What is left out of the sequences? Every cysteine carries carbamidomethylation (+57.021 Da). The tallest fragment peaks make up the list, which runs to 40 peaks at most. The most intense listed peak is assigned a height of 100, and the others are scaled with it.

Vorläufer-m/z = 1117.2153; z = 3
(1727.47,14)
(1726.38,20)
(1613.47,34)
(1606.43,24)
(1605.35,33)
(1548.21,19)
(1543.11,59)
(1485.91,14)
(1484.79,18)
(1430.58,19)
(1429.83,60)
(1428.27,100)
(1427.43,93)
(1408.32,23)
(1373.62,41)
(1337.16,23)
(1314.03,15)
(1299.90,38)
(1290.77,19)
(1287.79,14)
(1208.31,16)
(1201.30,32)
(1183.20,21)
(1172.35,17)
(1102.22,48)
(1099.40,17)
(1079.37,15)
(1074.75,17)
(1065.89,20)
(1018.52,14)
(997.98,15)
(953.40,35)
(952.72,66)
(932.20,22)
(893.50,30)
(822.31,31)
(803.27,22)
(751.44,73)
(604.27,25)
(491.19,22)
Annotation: 491.19 y4, 604.27 y5, 751.44 y6, 822.31 y7, 893.50 y8, 1079.37 y10, 1208.31 y11, 1337.16 y12, 1408.32 y13, 1018.52 y20(2+), 1074.75 y21(2+), 803.27 b7, 932.20 b8, 1102.22 b10, 1201.30 b11, 1427.43 b13, 1613.47 b15, 1299.90 b26(2+), 1373.62 b27(2+), 1429.83 b28(2+), 1065.89 y21-H2O(2+), 997.98 b20-H2O(2+), 1172.35 y23-H2O(2+) or y23-NH3(2+)
Best candidate: FVDDPQTEGIVLIGEIGGTAEEDAAAFIQESK
Confidence: 0.99
Explained intensity: 59%; Cleavages seen: 16 of 31; Protein match: Succinate--CoA ligase [ADP-forming] subunit alpha, mitochondrial (Os07g0577700, Q6ZL94); Species: Oryza sativa; Observed mass: 3348.624 Da; Order not shown by the fragments: F1-T7, G9-I10, G14-E15, I16-T19, D23-A24, Q29-K32

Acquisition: The sample analysed here came from Oryza sativa. Conditions of this sample: material: undifferentiated cultured cells; extract: tryptic digest. Protein cleavage by trypsin. The peptides were measured on LTQ Orbitrap. MS2 resolution: low (0.5 m/z tolerance).